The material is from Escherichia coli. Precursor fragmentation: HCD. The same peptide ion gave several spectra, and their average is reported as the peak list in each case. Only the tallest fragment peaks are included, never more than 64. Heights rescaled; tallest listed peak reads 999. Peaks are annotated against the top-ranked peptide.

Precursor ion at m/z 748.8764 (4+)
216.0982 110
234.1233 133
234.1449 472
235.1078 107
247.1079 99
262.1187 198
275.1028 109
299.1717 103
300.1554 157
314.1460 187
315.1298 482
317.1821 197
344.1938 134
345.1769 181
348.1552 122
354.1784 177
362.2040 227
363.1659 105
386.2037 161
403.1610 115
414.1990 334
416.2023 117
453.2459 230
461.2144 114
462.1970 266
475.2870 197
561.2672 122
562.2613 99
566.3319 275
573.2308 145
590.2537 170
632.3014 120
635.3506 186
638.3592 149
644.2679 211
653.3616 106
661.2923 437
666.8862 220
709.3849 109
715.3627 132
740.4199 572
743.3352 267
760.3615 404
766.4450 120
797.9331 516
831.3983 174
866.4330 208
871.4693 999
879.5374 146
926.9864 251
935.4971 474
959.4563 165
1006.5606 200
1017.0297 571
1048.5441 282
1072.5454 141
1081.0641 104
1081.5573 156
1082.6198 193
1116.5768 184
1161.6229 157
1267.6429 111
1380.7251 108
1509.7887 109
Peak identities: 216.0982 (internal-QS), 234.1233 (internal-NF-CO), 234.1449 (y2), 235.1078 (internal-AY), 262.1187 (internal-NF), 300.1554 (internal-EAV), 314.1460 (b3), 344.1938 (y3-H2O), 345.1769 (y3-NH3), 348.1552 (internal-FEA), 362.2040 (y3), 461.2144 (b4), 462.1970 (internal-NFEA), 475.2870 (y4), 562.2613 (a5), 573.2308 (b5-NH3), 590.2537 (b5), 644.2679 (b6-NH3), 661.2923 (b6), 666.8862 (y12++), 709.3849 (y6), 740.4199 (y13++), 743.3352 (b7-NH3), 760.3615 (b7), 797.9331 (y14++), 831.3983 (b8), 871.4693 (y15++), 926.9864 (y16-NH3++), 935.4971 (y16++), 1006.5606 (y9), 1017.0297 (y17++), 1072.5454 (y18-H2O++), 1081.5573 (y18++)
Top candidate: AQNFEAVAQ[Deamidated]YQFDFGLRPSLAYLQSK (85%) or AQN[Deamidated]FEAVAQYQFDFGLRPSLAYLQSK (10%)
Chemical formula: C138H202N34O41; Monoisotopic mass: 2991.4767 Da; From protein: Outer membrane porin C (ompC, P06996); Organism: Escherichia coli